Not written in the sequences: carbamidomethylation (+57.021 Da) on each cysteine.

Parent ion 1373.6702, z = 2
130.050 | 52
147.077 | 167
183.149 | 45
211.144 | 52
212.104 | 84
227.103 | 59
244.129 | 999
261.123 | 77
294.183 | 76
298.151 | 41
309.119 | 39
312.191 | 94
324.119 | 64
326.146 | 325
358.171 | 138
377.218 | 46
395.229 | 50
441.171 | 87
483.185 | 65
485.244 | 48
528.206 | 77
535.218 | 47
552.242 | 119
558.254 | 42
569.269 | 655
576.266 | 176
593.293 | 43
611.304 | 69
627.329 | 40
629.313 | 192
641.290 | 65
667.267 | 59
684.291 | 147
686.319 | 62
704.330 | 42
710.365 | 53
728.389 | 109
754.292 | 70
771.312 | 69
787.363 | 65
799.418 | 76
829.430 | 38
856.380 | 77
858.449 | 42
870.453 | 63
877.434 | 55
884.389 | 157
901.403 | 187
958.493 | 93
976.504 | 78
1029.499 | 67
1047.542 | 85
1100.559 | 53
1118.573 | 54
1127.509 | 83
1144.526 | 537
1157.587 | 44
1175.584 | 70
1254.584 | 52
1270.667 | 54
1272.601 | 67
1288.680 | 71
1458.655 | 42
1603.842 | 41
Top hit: FTPLTTTDVAAGLWQPYLSDPNNPQ, probability 0.99
Modified residues: none; Molecular formula: C125H184N30O40; Explained intensity: 74%; Bonds covered: 14 of 24; Precursor neutral mass: 2745.326 Da; Order taken from the database: F1-D8, P16-L18, P21-N22
Peak annotations:
* 147.08 = y1
* 244.13 = y2
* 358.17 = y3
* 569.27 = y5
* 684.29 = y6
* 771.31 = y7
* 1144.53 = y10
* 1272.60 = y11
* 1458.66 = y12
* 877.43 = b8
* 976.50 = b9
* 1047.54 = b10
* 1118.57 = b11
* 1175.58 = b12
* 1288.68 = b13
* 130.05 = y1-NH3
* 227.10 = y2-NH3
* 552.24 = y5-NH3
* 667.27 = y6-NH3
* 754.29 = y7-NH3
* 1127.51 = y10-NH3
* 1254.58 = y11-H2O
* 958.49 = b9-H2O
* 1100.56 = b11-H2O
* 1157.59 = b12-H2O
* 1270.67 = b13-H2O
* 183.15 = internal PL-CO
* 211.14 = internal PL
* 212.10 = internal PN
* 261.12 = internal PY
* 294.18 = internal TPL-H2O
* 312.19 = internal TPL
* 326.15 = internal PNN
* 441.17 = internal DPNN
* 576.27 = internal PYLSD
* 629.31 = internal PLTTTD

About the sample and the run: Species sampled: Homo sapiens. Fragmentation technique: HCD.